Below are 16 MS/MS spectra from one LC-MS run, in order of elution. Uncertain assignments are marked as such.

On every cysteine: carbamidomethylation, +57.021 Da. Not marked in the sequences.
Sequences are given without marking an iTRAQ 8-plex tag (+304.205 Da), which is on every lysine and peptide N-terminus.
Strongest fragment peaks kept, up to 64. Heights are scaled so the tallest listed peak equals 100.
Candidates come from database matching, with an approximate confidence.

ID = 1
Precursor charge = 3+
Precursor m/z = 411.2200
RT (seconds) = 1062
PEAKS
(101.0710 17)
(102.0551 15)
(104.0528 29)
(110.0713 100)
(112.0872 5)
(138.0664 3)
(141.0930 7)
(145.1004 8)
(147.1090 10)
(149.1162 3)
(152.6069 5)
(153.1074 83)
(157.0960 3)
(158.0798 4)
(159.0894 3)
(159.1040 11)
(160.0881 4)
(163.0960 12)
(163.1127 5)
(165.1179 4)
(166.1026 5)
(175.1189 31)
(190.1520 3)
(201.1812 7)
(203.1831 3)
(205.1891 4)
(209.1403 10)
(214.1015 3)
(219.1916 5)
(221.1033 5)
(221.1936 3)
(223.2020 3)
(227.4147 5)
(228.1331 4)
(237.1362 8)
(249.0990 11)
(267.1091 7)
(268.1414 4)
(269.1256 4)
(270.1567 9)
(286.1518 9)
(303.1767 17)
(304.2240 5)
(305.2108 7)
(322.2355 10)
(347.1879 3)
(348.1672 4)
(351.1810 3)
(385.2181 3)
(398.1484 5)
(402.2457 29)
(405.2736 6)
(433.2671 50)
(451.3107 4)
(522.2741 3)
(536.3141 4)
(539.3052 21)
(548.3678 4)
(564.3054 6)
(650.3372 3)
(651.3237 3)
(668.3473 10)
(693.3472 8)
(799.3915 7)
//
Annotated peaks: 175.12 is y1; 303.18 is y2; 402.25 is y3; 539.31 is y4; 270.16 is y4 2+; 668.35 is y5; 799.39 is y6; 433.27 is b1; 564.31 is b2; 693.35 is b3; 286.15 is y2-NH3; 385.22 is y3-NH3; 522.27 is y4-NH3; 650.34 is y5-H2O; 651.32 is y5-NH3; 405.27 is a1; 536.31 is a2; 209.14 is int. HV-CO; 228.13 is int. VQ; 237.14 is int. HV; 249.10 is int. EH-H2O; 267.11 is int. EH; 398.15 is int. MEH; 101.07 is Imm-Q; 102.06 is Imm-E; 104.05 is Imm-M; 110.07 is Imm-H; 112.09 is Imm-R-NH3; 305.21 is tag ion
Candidate: QMEHVQR (firm)

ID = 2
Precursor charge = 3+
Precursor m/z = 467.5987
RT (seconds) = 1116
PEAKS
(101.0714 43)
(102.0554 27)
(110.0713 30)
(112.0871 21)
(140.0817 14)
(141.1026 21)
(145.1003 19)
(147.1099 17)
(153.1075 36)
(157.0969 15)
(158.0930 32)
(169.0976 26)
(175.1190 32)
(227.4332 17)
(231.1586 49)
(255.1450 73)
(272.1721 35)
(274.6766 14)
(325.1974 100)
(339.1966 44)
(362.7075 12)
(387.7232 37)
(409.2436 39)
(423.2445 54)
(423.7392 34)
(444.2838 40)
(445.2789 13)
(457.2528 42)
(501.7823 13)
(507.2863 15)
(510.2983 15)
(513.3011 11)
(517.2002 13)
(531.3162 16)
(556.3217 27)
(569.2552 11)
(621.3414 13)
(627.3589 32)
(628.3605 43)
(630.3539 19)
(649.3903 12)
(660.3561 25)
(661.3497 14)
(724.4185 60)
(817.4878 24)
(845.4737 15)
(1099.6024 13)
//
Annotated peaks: 175.12 is y1; 272.17 is y2; 457.25 is y4; 556.32 is y5; 627.36 is y6; 724.42 is y7; 362.71 is y7 2+; 231.16 is b1 2+; 274.68 is b2 2+; 339.20 is b3 2+; 387.72 is b4 2+; 845.47 is b5; 423.24 is b5 2+; 158.09 is y1-NH3; 255.15 is y2-NH3; 531.32 is b2-NH3; 660.36 is b3-NH3; 649.39 is a3; 817.49 is a5; 141.10 is int. PA-CO; 157.10 is int. VG; 169.10 is int. PA; 101.07 is Imm-Q; 102.06 is Imm-E; 112.09 is Imm-R-NH3
Candidate: RSEPAVGQPR (firm)

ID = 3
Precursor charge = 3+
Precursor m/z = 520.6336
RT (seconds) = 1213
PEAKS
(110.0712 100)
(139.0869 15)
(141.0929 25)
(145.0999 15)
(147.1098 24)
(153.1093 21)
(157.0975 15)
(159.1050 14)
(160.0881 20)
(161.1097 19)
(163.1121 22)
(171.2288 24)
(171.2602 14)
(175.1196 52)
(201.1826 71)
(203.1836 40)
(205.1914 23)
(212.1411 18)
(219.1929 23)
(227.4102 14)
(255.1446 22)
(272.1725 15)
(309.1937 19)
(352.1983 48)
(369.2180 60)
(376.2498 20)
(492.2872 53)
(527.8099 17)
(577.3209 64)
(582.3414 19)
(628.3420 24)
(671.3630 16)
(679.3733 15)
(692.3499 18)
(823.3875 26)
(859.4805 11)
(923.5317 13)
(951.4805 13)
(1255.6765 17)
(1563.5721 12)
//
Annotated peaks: 175.12 is y1; 272.17 is y2; 369.22 is y3; 577.32 is y5; 692.35 is y6; 823.39 is y7; 492.29 is b3 2+; 527.81 is b4 2+; 255.14 is y2-NH3; 352.20 is y3-NH3; 110.07 is Imm-H
Candidate: KMDAHPPR (firm)

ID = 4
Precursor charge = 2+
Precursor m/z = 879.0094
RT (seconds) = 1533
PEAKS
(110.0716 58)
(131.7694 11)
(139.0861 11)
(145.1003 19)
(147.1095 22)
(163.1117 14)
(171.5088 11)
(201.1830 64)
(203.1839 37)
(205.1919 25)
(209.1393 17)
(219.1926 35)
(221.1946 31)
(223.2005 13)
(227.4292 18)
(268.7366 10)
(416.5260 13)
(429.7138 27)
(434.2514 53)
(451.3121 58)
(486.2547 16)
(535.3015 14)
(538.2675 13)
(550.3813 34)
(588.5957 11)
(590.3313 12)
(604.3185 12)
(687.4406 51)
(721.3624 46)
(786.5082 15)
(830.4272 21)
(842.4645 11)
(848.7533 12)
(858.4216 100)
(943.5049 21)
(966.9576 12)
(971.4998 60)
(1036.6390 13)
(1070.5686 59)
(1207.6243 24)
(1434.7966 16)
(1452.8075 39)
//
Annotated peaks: 451.31 is y1; 550.38 is y2; 687.44 is y3; 786.51 is y4; 1036.64 is y6; 434.25 is b1; 535.30 is b2; 721.36 is b4; 858.42 is b5; 429.71 is b5 2+; 971.50 is b6; 486.25 is b6 2+; 1070.57 is b7; 1207.62 is b8; 604.32 is b8 2+; 830.43 is a5; 943.50 is a6; 110.07 is Imm-H
Candidate: ETGEHLVHVK (firm)

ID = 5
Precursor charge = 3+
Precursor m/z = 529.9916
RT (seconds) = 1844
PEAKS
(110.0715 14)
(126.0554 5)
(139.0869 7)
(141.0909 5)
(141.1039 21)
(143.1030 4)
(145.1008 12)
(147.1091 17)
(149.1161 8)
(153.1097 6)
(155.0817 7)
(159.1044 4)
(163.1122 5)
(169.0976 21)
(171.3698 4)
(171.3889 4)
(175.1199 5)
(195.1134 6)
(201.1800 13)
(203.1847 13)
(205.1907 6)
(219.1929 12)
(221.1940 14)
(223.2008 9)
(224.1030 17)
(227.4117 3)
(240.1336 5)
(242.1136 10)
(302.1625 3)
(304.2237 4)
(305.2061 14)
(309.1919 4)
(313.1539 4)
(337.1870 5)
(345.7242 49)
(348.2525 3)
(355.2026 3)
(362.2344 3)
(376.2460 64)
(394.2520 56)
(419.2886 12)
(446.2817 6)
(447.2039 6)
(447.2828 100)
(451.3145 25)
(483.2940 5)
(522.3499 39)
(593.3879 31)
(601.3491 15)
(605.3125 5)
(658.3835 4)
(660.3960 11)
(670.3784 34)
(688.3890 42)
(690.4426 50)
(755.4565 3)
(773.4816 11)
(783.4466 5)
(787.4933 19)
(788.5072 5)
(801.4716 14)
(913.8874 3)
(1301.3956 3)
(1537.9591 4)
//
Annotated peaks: 451.31 is y1; 522.35 is y2; 593.39 is y3; 690.44 is y4; 345.72 is y4 2+; 787.49 is y5; 394.25 is y5 2+; 376.25 is b1; 447.28 is b2; 688.39 is b5; 801.47 is b6; 670.38 is b5-H2O; 348.25 is a1; 419.29 is a2; 660.40 is a5; 773.48 is a6; 155.08 is int. PG; 169.10 is int. AP; 195.11 is int. PP; 224.10 is int. PGS-H2O; 240.13 is int. PAA; 242.11 is int. PGS; 337.19 is int. PPAA
Candidate: AAPGSLPPAAK (firm)

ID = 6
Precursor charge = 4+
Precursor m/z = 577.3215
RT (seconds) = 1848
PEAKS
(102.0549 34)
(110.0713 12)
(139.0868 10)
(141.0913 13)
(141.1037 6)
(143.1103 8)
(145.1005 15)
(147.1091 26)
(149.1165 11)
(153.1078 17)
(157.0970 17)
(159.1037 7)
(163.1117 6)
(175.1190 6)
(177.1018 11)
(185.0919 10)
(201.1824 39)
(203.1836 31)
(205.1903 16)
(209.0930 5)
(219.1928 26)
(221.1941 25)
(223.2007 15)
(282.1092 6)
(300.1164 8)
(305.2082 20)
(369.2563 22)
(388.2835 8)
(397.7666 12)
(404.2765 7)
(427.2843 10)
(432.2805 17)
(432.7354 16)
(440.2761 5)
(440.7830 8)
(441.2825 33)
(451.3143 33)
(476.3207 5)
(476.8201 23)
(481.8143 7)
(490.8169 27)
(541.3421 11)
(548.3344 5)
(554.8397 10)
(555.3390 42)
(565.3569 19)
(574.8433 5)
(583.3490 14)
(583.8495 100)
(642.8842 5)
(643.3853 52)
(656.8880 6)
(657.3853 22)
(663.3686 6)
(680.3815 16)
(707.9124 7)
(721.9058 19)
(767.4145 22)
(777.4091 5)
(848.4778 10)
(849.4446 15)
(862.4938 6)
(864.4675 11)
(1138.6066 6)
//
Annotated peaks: 451.31 is y1; 565.36 is y2; 680.38 is y3; 767.41 is y4; 864.47 is y5; 432.74 is y5 2+; 369.26 is b1 2+; 397.77 is b2 2+; 441.28 is b3 2+; 490.82 is b4 2+; 555.34 is b5 2+; 583.85 is b6 2+; 657.39 is b7 2+; 721.91 is b8 2+; 548.33 is y2-NH3; 432.28 is b3-H2O 2+; 481.81 is b4-H2O 2+; 574.84 is b6-H2O 2+; 157.10 is int. PS-CO; 185.09 is int. PS; 300.12 is int. PSD; 102.05 is Imm-E; 305.21 is tag ion
Candidate: KGSVEGFEPSDNK (firm)
Source protein: Signal recognition particle 14 kDa protein (SRP14, A0A452DMB2); Species: Capra hircus

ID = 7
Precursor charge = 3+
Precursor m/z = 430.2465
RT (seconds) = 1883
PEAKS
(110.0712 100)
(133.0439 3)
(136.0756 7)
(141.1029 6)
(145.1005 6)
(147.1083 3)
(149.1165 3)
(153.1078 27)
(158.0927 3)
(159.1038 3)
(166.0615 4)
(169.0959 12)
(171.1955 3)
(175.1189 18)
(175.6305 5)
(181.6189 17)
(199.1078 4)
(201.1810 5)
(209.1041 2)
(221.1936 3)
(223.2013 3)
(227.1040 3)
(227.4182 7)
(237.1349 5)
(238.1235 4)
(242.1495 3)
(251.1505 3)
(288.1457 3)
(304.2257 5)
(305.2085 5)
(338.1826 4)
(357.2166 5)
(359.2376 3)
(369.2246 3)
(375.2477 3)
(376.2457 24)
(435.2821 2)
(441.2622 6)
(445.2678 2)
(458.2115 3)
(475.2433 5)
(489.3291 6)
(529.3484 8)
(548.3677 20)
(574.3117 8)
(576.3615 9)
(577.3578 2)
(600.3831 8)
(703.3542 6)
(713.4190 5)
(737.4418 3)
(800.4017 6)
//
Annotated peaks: 175.12 is y1; 338.18 is y2; 475.24 is y3; 238.12 is y3 2+; 574.31 is y4; 703.35 is y5; 800.40 is y6; 376.25 is b1; 489.33 is b2; 158.09 is y1-NH3; 458.21 is y3-NH3; 199.11 is int. PE-CO; 227.10 is int. PE; 237.13 is int. VH; 110.07 is Imm-H; 136.08 is Imm-Y
Candidate: ALPEVHYR (firm)
Source protein: Galactose-1-phosphate uridylyltransferase (GALT, A0A8C2NVD4); Species: Capra hircus

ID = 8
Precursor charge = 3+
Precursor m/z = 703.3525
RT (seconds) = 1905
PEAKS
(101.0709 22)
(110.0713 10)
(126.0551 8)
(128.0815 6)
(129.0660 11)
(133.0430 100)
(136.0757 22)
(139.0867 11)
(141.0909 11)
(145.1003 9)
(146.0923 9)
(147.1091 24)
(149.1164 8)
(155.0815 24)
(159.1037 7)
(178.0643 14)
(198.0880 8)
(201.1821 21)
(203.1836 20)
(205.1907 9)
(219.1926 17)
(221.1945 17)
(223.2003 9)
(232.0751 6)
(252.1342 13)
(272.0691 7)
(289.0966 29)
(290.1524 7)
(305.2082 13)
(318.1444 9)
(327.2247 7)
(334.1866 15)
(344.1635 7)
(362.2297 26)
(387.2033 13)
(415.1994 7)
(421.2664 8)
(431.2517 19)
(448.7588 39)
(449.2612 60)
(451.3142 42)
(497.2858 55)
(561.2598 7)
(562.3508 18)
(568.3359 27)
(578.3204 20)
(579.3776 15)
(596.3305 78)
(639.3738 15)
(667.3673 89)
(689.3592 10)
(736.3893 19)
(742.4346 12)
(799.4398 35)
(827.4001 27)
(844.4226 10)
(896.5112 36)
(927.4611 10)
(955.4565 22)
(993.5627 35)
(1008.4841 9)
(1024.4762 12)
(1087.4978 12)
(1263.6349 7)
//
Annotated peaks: 451.31 is y1; 579.38 is y2; 742.43 is y3; 896.51 is y5; 448.76 is y5 2+; 993.56 is y6; 497.29 is y6 2+; 362.23 is b1; 449.26 is b2; 596.33 is b3; 667.37 is b4; 827.40 is b5; 955.46 is b6; 562.35 is y2-NH3; 431.25 is b2-H2O; 578.32 is b3-H2O; 421.27 is a2; 568.34 is a3; 639.37 is a4; 927.46 is a6; 155.08 is int. PG; 232.08 is int. AC; 252.13 is int. PPG; 289.10 is int. CQ; 318.14 is int. PGY; 101.07 is Imm-Q; 133.04 is Imm-C(cam); 136.08 is Imm-Y
Candidate: GSFACQCPPGYQK (firm)

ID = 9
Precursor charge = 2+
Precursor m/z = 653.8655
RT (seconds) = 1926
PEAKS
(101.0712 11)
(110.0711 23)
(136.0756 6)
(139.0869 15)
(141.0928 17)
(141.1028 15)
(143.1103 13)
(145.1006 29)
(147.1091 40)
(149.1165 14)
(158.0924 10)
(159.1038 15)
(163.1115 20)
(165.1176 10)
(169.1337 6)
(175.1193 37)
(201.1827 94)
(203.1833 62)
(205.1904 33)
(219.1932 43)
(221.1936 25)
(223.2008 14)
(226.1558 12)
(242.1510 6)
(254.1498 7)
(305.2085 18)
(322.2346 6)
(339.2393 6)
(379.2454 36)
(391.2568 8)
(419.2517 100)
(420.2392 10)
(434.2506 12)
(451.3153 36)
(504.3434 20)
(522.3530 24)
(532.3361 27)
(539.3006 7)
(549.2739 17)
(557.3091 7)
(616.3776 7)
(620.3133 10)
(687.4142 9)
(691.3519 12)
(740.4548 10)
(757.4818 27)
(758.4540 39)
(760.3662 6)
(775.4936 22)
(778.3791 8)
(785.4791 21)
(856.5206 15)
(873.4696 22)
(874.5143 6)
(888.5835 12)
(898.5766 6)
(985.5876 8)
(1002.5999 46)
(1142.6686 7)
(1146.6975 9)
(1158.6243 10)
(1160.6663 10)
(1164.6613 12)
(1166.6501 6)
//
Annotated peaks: 175.12 is y1; 616.38 is y5; 687.41 is y6; 758.45 is y7; 873.47 is y8; 434.25 is b1; 549.27 is b2; 620.31 is b3; 691.35 is b4; 778.38 is b5; 158.09 is y1-NH3; 740.45 is y7-H2O; 760.37 is b5-H2O; 101.07 is Imm-Q; 305.21 is tag ion
Candidate: EDAASLQIR (firm)

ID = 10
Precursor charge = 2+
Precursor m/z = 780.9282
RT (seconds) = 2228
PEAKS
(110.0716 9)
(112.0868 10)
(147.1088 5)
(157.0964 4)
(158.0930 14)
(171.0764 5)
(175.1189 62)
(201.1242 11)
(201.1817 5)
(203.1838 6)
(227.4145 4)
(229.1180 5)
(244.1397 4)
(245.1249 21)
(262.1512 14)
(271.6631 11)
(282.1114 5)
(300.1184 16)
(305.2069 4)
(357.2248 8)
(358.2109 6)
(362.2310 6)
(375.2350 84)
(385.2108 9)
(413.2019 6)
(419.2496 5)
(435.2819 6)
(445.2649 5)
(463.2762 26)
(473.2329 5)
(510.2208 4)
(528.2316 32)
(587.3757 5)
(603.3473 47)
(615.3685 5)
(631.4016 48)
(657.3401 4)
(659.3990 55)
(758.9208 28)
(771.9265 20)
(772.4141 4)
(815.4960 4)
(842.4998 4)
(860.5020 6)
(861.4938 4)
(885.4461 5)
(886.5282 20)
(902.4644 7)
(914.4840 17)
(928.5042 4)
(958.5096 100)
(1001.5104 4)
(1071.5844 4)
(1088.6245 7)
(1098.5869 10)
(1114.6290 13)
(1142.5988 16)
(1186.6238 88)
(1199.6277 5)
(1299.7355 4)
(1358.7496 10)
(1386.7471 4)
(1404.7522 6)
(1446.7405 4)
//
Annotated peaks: 175.12 is y1; 375.24 is y3; 603.35 is y5; 1142.60 is y10; 1199.63 is y11; 362.23 is b1; 419.25 is b2; 958.51 is b7; 1071.58 is b8; 1186.62 is b9; 1386.75 is b11; 158.09 is y1-NH3; 357.22 is y3-H2O; 358.21 is y3-NH3; 473.23 is y4-NH3; 1358.75 is a11; 771.93 is precursor-H2O 2+; 772.41 is precursor-NH3 2+; 201.12 is int. SL; 229.12 is int. LD; 112.09 is Imm-R-NH3
Candidate: GGEAEPLLDSLR (fair); alternatively GGEAEPLDLSLR (speculative)

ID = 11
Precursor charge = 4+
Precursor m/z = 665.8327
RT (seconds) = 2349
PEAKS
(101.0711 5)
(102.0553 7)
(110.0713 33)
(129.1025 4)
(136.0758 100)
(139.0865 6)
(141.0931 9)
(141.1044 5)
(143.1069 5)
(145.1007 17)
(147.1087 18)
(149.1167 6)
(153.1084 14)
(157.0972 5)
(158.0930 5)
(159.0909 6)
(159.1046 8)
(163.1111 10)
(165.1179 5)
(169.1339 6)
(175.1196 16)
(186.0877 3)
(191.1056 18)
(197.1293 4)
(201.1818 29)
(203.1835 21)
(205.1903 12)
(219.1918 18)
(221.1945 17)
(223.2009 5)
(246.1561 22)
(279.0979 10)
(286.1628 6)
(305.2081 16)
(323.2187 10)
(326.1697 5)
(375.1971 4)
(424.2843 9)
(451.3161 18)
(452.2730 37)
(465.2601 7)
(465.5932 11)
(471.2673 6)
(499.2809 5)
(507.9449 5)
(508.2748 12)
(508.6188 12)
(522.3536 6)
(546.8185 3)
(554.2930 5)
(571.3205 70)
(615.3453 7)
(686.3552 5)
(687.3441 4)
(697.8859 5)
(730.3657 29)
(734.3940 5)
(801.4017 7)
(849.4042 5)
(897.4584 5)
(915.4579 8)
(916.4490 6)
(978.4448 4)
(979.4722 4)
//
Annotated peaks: 175.12 is y1; 246.16 is y2; 375.20 is y3; 571.32 is y5; 286.16 is y5 2+; 686.36 is y6; 849.40 is y7; 978.44 is y8; 734.39 is y10 2+; 452.27 is b1; 615.35 is b2; 730.37 is b3; 801.40 is b4; 915.46 is b5; 158.09 is y1-NH3; 554.29 is y5-NH3; 897.46 is b5-H2O; 979.47 is b11-NH3 2+; 424.28 is a1; 169.13 is int. PV-CO; 186.09 is int. AN; 197.13 is int. PV; 279.10 is int. YD; 326.17 is int. PVE; 102.06 is Imm-E; 136.08 is Imm-Y
Candidate: FYDANYDGKEYDPVEAR (firm)

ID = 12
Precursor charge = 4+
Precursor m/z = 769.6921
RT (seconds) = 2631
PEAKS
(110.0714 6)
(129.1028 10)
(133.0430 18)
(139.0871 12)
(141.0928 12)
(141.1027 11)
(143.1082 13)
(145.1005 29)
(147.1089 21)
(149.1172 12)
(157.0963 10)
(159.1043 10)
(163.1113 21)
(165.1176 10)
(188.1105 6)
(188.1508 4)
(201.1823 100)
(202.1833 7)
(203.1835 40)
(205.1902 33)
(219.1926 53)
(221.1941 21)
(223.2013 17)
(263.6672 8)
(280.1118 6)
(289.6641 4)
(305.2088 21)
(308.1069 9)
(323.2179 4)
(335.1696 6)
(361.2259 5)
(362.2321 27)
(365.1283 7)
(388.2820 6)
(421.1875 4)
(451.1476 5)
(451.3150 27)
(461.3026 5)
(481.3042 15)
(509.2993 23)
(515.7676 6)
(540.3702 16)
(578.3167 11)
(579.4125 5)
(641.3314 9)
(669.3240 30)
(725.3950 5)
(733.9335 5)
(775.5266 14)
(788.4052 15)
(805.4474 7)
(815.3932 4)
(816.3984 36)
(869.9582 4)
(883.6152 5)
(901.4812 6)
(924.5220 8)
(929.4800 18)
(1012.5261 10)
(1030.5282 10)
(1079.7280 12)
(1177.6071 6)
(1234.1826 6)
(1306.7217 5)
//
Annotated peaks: 451.32 is y1; 883.62 is y2; 1079.73 is y4; 540.37 is y4 2+; 733.93 is y7 2+; 362.23 is b1; 509.30 is b2; 669.32 is b3; 816.40 is b4; 929.48 is b5; 1030.53 is b6; 805.45 is b8 2+; 1012.53 is b6-H2O; 481.30 is a2; 641.33 is a3; 788.41 is a4; 901.48 is a5; 421.19 is int. CFI; 133.04 is Imm-C(cam); 305.21 is tag ion
Candidate: GFCFITFKEEEPVKK (firm)

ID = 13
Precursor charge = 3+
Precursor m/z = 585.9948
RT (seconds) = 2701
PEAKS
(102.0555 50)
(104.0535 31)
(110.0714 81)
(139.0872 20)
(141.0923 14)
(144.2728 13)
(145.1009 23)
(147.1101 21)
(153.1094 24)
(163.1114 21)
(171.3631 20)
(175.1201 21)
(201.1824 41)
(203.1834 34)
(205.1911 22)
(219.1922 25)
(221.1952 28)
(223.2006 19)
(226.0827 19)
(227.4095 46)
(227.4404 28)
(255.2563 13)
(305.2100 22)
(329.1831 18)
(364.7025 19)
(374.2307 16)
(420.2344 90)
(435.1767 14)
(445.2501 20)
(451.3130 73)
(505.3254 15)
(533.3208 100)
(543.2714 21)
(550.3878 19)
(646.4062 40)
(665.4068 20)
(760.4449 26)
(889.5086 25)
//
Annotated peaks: 451.31 is y1; 550.39 is y2; 665.41 is y3; 420.23 is b1; 533.32 is b2; 646.41 is b3; 760.44 is b4; 889.51 is b5; 505.33 is a2; 102.06 is Imm-E; 104.05 is Imm-M; 305.21 is tag ion
Candidate: DLINEAMDVK (firm)

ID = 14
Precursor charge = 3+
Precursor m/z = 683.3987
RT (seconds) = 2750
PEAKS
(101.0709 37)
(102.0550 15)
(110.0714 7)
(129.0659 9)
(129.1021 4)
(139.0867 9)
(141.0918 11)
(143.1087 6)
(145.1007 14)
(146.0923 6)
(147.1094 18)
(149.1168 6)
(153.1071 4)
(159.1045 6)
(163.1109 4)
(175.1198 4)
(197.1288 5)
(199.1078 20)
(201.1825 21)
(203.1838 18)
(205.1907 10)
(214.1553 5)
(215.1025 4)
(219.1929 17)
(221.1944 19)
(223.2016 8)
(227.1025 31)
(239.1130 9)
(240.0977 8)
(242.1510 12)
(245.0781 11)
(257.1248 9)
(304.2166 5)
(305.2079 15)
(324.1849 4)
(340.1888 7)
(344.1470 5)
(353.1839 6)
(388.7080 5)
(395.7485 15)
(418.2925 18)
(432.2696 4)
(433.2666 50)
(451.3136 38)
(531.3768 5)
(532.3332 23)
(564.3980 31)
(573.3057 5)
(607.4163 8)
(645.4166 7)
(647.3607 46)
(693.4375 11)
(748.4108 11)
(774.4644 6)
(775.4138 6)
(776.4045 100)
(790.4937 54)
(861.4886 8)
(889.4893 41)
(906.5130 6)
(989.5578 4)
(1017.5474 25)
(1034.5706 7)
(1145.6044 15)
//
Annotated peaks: 451.31 is y1; 564.40 is y2; 693.44 is y3; 790.49 is y4; 395.75 is y4 2+; 433.27 is b1; 532.33 is b2; 647.36 is b3; 776.40 is b4; 889.49 is b5; 1017.55 is b6; 1145.60 is b7; 748.41 is a4; 861.49 is a5; 199.11 is int. PE-CO; 215.10 is int. VD; 227.10 is int. PE; 257.12 is int. QQ; 101.07 is Imm-Q; 102.06 is Imm-E; 305.21 is tag ion
Candidate: QVDELQQLPELK (firm)

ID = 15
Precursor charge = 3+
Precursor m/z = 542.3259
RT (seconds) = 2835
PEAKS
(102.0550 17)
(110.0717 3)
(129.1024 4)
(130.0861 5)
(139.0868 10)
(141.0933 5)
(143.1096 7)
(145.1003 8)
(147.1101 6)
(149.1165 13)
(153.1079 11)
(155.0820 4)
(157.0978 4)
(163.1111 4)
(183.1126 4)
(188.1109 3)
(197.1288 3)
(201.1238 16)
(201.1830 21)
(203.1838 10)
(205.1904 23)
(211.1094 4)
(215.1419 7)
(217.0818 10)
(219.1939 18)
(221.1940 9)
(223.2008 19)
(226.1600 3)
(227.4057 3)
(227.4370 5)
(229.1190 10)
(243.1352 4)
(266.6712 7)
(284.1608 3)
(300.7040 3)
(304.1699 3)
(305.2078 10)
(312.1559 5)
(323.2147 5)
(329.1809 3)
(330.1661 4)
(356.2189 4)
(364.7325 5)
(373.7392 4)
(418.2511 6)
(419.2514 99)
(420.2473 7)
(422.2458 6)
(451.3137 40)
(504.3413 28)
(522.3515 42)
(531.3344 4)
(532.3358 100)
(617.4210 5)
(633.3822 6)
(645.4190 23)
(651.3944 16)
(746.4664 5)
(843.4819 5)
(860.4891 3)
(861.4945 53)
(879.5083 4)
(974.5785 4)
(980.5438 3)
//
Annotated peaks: 451.31 is y1; 226.16 is y1 2+; 522.35 is y2; 651.39 is y3; 879.51 is y5; 980.54 is y6; 419.25 is b1; 532.34 is b2; 645.42 is b3; 746.47 is b4; 861.49 is b5; 974.58 is b6; 633.38 is y3-H2O; 373.74 is y4-H2O 2+; 843.48 is b5-H2O; 504.34 is a2; 617.42 is a3; 201.12 is int. DL-CO; 217.08 is int. TD; 229.12 is int. DL; 312.16 is int. LTD-H2O; 330.17 is int. LTD; 102.06 is Imm-E; 305.21 is tag ion
Candidate: NLLTDLEAK (firm)
Source protein: Uncharacterized protein (LOC102175560, A0A452ETX9); Species: Capra hircus

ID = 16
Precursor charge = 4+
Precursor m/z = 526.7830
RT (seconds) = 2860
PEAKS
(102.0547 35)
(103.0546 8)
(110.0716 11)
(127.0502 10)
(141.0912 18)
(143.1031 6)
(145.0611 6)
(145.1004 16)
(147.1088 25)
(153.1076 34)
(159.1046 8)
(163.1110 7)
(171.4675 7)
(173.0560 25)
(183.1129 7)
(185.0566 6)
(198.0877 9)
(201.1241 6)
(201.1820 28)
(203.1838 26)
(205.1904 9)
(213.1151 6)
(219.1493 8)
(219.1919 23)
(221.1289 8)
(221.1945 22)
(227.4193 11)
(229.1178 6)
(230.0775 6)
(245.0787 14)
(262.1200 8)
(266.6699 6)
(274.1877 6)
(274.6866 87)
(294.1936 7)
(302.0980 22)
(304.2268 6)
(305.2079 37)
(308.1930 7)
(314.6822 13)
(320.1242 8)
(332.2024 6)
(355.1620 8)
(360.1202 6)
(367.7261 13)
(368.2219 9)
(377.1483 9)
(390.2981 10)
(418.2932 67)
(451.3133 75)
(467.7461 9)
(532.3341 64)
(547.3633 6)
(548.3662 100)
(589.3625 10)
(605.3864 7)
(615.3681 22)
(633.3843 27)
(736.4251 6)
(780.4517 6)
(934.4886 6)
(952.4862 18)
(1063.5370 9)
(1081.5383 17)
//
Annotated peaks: 451.31 is y1; 548.37 is y2; 274.69 is y2 2+; 332.20 is y3 2+; 418.29 is b1; 532.33 is b2; 633.38 is b3; 780.45 is b4; 952.49 is b6; 1081.54 is b7; 615.37 is b3-H2O; 934.49 is b6-H2O; 1063.54 is b7-H2O; 390.30 is a1; 605.39 is a3; 145.06 is int. GD-CO; 173.06 is int. GD; 229.12 is int. EV; 230.08 is int. ND; 302.10 is int. GDE; 320.12 is int. FGD; 102.05 is Imm-E; 305.21 is tag ion
Candidate: LNTFGDEVFNDPK (firm)

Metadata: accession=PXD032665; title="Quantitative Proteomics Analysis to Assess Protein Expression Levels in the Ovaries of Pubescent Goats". Source species: Capra hircus. Recorded for this sample: strain: Anhui white goat; material: ovary; itraq mix: prepubertal and pubertal ovaries. Protein cleavage by trypsin. The instrument was Q Exactive HF.